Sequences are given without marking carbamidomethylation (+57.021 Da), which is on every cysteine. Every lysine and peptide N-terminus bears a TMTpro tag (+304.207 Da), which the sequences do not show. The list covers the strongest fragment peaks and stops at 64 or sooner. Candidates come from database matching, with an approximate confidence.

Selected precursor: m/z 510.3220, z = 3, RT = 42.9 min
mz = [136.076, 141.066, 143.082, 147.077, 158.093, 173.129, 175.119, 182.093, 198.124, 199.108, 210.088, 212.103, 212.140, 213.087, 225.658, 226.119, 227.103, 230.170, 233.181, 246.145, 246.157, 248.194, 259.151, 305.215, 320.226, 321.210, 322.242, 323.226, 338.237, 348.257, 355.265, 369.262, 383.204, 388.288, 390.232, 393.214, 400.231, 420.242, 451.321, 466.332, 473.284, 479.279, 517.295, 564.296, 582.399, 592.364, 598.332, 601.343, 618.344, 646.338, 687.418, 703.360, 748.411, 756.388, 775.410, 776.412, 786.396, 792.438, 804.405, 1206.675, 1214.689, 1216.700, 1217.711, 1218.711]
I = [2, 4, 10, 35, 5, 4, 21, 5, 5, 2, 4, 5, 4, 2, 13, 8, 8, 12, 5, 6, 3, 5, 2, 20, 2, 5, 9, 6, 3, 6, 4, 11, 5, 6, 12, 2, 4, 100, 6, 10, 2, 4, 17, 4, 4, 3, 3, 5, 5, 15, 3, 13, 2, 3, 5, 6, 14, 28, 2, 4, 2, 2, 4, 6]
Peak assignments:
792.438: y7
175.119: y1
305.215: intact tag
369.262: b1 2+
158.093: y1-NH3
775.410: y7-NH3
383.204: y3-NH3
400.231: y3
598.332: y5
Top candidate: KPPPTPQR (0.95)
Mods: only the fixed ones
Elemental formula: C57[13C]14H119N15[15N]4O17
Precursor error: +3.9 ppm
Matched intensity: 19%
Bond coverage: 4 of 7

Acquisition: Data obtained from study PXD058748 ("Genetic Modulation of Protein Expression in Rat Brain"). Origin (species): Rattus norvegicus. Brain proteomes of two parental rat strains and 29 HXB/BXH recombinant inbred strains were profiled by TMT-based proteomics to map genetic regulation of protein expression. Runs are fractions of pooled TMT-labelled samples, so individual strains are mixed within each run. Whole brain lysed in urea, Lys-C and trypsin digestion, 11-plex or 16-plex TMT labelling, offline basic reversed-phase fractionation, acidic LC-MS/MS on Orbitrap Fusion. The sample: material: whole brain. Digested with trypsin. Fragmentation was carried out by HCD, with Orbitrap Fusion as the instrument.